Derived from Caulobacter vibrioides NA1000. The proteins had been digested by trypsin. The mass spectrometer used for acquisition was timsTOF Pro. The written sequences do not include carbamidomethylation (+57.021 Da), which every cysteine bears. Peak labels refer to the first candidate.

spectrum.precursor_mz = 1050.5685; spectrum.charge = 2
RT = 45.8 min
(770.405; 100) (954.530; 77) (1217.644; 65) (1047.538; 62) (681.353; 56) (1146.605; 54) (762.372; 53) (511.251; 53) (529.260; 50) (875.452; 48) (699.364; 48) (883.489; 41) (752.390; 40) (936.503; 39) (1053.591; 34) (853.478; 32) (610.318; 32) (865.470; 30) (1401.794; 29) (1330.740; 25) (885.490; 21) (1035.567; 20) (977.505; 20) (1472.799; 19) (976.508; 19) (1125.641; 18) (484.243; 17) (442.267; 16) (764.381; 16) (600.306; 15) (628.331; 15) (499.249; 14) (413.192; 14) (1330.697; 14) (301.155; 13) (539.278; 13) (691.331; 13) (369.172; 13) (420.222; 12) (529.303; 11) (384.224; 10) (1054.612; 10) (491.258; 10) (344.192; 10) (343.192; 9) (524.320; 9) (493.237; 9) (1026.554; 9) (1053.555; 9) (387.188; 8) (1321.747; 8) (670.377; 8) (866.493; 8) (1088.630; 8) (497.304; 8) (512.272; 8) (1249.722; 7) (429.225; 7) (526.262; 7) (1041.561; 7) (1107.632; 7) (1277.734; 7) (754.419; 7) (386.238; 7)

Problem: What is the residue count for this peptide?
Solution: Residue count: 23.

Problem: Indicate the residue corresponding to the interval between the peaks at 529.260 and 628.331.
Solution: The distance between the peaks is 99.071, which fits the residue mass of valine (V), 99.068.

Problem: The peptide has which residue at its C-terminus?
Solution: R, that is, arginine.

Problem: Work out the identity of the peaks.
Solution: 420.22 [y4], 491.26 [y5], 691.33 [y7], 762.37 [y8], 875.45 [y9], 976.51 [y10], 1047.54 [y11], 1146.61 [y12], 1217.64 [y13], 1330.74 [y14], 1401.79 [y15], 1472.80 [y16], 387.19 [b4], 529.26 [b6], 628.33 [b7], 699.36 [b8], 770.41 [b9], 883.49 [b10], 954.53 [b11], 1053.59 [b12], 369.17 [b4-H2O], 511.25 [b6-H2O], 610.32 [b7-H2O], 681.35 [b8-H2O], 752.39 [b9-H2O], 865.47 [b10-H2O], 936.50 [b11-H2O], 1035.57 [b12-H2O], 1041.56 [precursor-H2O(2+)], 977.51 [y10 13C]

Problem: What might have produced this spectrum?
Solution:
#1 TVADAAVAALAVATLAEAAGTSR [almost certain]

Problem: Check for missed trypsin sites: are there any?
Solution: No site was missed.

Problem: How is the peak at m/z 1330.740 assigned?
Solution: m/z 1330.740 corresponds to y14, i.e. the last 14 residues (LAVATLAEAAGTSR), charge 1+.